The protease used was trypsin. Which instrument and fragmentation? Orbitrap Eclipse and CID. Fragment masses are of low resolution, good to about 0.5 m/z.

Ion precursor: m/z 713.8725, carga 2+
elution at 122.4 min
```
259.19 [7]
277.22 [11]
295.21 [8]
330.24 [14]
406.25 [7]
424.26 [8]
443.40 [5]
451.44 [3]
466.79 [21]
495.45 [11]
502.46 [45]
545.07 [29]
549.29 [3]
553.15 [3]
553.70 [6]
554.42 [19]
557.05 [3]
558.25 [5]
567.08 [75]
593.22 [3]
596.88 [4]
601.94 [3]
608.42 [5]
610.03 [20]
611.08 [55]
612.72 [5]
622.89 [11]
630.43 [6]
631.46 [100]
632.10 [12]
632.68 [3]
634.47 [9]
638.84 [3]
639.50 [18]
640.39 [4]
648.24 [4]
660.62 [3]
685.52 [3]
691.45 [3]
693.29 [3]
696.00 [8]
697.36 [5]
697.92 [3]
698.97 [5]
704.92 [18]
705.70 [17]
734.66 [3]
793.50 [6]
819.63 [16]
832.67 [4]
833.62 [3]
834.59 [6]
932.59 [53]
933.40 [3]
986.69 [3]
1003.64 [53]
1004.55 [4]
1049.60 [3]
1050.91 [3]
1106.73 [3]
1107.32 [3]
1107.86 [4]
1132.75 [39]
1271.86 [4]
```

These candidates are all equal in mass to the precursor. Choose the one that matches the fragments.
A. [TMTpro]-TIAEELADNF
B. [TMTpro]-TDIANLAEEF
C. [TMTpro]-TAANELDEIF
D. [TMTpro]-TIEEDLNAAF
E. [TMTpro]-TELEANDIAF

[TMTpro]-TDIANLAEEF, choice B. Count the b and y ions that match: 1 for A, 12 for B, 1 for C, 2 for D and 2 for E.

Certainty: high, 99%
Peak labels: 295.21 (y2+), 424.26 (y3+), 495.45 (y4+), 608.42 (y5+), 793.50 (y7+), 634.47 (b3+), 819.63 (b5+), 932.59 (b6+), 1003.64 (b7+), 1132.75 (b8+), 277.22 (y2-H2O+), 986.69 (b7-NH3+), 704.92 (precursor-H2O++), 933.40 (b6+ isotope)